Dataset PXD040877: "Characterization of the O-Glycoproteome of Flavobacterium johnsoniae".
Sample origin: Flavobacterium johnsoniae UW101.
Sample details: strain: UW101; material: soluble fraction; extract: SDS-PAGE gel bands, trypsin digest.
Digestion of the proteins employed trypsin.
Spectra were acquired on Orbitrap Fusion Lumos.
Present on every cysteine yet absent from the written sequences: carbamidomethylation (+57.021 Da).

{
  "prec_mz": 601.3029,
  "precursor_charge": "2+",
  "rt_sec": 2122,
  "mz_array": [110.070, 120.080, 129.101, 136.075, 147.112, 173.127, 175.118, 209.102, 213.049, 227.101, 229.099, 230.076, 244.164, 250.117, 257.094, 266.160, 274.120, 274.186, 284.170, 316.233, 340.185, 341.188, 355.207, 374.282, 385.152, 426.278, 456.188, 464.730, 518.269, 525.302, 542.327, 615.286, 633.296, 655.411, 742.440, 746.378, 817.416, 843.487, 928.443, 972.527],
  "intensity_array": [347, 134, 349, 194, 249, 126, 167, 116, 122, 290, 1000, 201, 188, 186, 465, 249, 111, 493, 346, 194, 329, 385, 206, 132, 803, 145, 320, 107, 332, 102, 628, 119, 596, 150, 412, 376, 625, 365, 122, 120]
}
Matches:
* DNETSIPEIR[+28.0313] (prob. 45%)
Fragment annotation: 316.233 y(2); 542.327 y(4); 655.411 y(5); 742.440 y(6); 843.487 y(7); 972.527 y(8); 230.076 b(2); 525.302 y(4)-NH3; 213.049 b(2)-NH3